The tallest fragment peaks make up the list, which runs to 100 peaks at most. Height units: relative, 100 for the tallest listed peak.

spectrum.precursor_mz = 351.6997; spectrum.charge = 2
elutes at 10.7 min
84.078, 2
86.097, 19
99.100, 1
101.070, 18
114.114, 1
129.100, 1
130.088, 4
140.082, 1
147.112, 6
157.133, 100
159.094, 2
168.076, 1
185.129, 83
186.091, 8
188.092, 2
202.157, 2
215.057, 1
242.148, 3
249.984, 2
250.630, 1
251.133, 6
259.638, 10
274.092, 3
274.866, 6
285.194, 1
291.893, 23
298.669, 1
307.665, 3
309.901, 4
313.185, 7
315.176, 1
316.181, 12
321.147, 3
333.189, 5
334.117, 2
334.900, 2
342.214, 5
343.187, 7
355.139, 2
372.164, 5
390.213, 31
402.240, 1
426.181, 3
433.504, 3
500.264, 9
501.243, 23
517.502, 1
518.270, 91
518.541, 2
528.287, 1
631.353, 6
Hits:
* ALQGASR - medium
Measured neutral mass: 701.385 Da
Marked peaks: 86.097 immonium L/I | 101.070 immonium Q | 157.133 a2 | 185.129 b2 | 250.630 y5-H2O(2+) | 259.638 y5(2+) | 285.194 a3 | 307.665 y6-NH3(2+) | 313.185 b3 | 315.176 y3-H2O | 316.181 y6(2+) | 333.189 y3 | 343.187 prec-NH3(2+) | 390.213 y4 | 500.264 y5-H2O | 501.243 y5-NH3 | 518.270 y5 | 528.287 b6 | 631.353 y6

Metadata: The protein sample was treated with trypsin for digestion. Fragment ions were generated by CID.